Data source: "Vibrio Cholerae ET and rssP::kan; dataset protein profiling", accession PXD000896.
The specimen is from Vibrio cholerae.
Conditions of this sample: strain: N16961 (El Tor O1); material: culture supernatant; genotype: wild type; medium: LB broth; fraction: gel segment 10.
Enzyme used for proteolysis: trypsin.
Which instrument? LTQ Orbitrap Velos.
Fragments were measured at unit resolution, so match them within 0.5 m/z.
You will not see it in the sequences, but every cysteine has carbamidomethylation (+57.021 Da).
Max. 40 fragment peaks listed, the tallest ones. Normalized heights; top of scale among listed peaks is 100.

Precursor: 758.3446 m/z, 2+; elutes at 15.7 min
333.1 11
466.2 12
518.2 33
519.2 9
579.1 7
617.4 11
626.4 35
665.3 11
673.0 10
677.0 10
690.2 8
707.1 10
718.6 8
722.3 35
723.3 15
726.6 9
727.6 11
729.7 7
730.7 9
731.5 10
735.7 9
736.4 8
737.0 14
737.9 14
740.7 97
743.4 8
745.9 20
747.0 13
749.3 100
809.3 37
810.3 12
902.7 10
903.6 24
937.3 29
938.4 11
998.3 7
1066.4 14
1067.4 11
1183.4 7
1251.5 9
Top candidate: YTGQEQSGFGQSAR
ID confidence: 99%
Theoretical neutral mass: 1514.6750 Da; Error: -0.2 ppm; Matched intensity: 60%; Cleavages seen: 9 of 13; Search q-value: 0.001; Precursor neutral mass: 1514.675 Da; Order not shown by the fragments: G3-Q4, G10-Q11, S12-R14
Peak assignments:
749.3  precursor-H2O++
809.3  y8
626.4  y12++
722.3  y7
518.2  y5
937.3  y9
723.3  y7 isotope
1066.4  y10
810.3  y8 isotope
665.3  y6
938.4  y9 isotope
617.4  y12-H2O++
1067.4  y10 isotope
333.1  y3
677.0  y13++
707.1  b6
1251.5  y12
519.2  y5 isotope
690.2  b6-NH3
1183.4  b11
579.1  b5
998.3  b9